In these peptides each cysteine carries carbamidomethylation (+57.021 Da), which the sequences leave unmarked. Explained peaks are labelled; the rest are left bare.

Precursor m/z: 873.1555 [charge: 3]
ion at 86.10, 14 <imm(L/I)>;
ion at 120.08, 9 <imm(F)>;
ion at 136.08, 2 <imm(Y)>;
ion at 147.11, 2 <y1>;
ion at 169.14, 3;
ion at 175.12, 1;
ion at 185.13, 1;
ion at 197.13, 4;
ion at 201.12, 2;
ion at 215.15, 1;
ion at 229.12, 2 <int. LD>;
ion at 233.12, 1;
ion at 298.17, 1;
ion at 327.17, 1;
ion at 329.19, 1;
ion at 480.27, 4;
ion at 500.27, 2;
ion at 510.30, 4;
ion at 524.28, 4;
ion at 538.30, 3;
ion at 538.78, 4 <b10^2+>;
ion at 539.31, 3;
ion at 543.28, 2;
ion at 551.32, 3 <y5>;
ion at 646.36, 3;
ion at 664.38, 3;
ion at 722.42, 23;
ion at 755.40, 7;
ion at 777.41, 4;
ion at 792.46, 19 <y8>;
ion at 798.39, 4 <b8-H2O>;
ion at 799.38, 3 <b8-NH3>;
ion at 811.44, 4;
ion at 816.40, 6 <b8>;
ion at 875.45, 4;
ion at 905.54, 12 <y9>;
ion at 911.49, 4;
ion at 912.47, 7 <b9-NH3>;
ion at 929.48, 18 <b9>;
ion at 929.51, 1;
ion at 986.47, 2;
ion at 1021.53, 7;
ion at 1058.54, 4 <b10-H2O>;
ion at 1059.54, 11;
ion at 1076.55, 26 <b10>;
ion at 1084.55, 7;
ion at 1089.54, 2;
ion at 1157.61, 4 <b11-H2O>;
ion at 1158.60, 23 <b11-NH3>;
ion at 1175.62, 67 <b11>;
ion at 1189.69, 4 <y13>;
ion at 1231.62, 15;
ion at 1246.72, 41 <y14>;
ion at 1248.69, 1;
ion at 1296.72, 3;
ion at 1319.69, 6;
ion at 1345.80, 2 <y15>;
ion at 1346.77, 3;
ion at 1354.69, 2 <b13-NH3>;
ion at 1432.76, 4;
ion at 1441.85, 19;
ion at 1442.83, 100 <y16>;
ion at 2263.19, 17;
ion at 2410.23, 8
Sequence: QHPGPLDAIFVPVGGGGLIAGIAAYVK (likely) / QHPGPIDAIFVPVGGGGLIAGIAAYVK (unlikely)
Leucine and isoleucine cannot be told apart here.
Precursor neutral mass: 2616.445 Da

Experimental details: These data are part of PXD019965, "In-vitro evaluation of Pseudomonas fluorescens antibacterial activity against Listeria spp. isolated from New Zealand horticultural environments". Taxon: Pseudomonas fluorescens. Sample conditions: material: cells; medium: BHI broth; time: 24 h growth; extract: whole-cell lysate, tryptic digest. Cleavage enzyme: trypsin. Mass spectrometer used: TripleTOF 6600.